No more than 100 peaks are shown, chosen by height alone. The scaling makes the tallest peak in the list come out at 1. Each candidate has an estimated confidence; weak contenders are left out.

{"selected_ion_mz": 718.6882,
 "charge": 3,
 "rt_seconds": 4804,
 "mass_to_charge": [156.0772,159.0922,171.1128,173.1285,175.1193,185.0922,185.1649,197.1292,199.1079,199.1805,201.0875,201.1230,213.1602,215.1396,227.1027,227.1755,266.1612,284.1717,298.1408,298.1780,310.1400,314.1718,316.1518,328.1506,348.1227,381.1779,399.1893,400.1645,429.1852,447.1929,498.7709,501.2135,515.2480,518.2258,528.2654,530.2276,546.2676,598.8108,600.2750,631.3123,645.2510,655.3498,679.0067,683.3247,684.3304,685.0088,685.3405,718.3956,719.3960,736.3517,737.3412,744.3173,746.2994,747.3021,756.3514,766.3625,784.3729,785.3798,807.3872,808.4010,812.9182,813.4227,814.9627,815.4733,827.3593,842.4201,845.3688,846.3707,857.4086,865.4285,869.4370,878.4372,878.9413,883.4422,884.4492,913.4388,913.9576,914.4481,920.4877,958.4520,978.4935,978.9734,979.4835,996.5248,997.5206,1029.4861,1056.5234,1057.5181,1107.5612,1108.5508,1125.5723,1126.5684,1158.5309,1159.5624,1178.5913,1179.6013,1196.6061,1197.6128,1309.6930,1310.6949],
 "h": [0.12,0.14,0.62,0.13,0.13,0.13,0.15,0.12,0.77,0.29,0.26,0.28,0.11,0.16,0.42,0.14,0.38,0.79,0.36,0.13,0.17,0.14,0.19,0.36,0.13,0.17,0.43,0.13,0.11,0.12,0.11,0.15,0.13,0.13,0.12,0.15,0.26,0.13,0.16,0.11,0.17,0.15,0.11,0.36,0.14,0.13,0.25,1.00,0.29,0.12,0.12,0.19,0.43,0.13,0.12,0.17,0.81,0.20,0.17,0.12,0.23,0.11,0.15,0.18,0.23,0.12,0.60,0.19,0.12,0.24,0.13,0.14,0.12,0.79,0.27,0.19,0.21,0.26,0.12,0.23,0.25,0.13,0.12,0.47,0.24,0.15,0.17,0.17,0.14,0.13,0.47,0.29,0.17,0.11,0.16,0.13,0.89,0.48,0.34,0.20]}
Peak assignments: 171.11: a2; 173.13: internal-VT-CO; 185.16: internal-VI-CO; 199.11: b2; 201.09: internal-EA; 201.12: internal-VT; 213.16: internal-VI; 227.10: internal-PE; 266.16: y2-H2O; 284.17: y2; 298.14: internal-PEA; 310.14: b3-H2O; 314.17: internal-IAE; 316.15: internal-TDV; 328.15: b3; 348.12: internal-MTD; 381.18: b4-H2O; 399.19: b4; 400.16: internal-HFD; 447.19: internal-MTDV; 498.77: y8++; 528.27: y4-H2O; 530.23: b5; 546.27: y4; 598.81: y10++; 645.25: internal-PEAMTD; 655.35: y11++; 683.32: y5; 684.33: y5 isotope; 685.01: y18+++; 685.34: y18+++ isotope; 746.30: b7; 747.30: b7 isotope; 766.36: y6-H2O; 784.37: y6; 785.38: y6 isotope; 812.92: y14++; 813.42: y14++ isotope; 827.36: b8-H2O; 845.37: b8; 846.37: b8 isotope; 865.43: y7-H2O; 869.44: b16-H2O++; 878.44: b16++; 878.94: b16++ isotope; 883.44: y7; 884.45: y7 isotope; 913.96: y16++; 958.45: b9; 978.49: y17++; 996.52: y8; 997.52: y8 isotope; 1029.49: b10; 1107.56: y9-H2O; 1108.55: y9-NH3; 1125.57: y9; 1126.57: y9 isotope; 1158.53: b11; 1178.59: y10-H2O; 1179.60: y10-H2O isotope; 1196.61: y10; 1197.61: y10 isotope; 1309.69: y11; 1310.69: y11 isotope
Assignment: TPEAMTDVIAEIVTHFDHK 99%
Modifications: none
Calculated mass: 2153.0463 Da
Explained intensity: 74%
Precursor neutral mass: 2153.043 Da

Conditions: Sample: Maribacter sp. MAR_2009_72. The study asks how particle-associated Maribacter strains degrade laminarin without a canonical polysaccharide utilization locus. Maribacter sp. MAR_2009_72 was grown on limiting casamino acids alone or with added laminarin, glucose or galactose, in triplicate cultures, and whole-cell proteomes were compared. Recorded for this sample: strain: MAR_2009_72 (DSM 29384); material: cells; medium: HaHa_100V with 0.3 g/L casamino acids; treatment: galactose; dose: 2 g/L; time: harvest at OD600 0.25. The digestion used trypsin. Mass spectrometer: Q Exactive HF. Fragmentation method: HCD.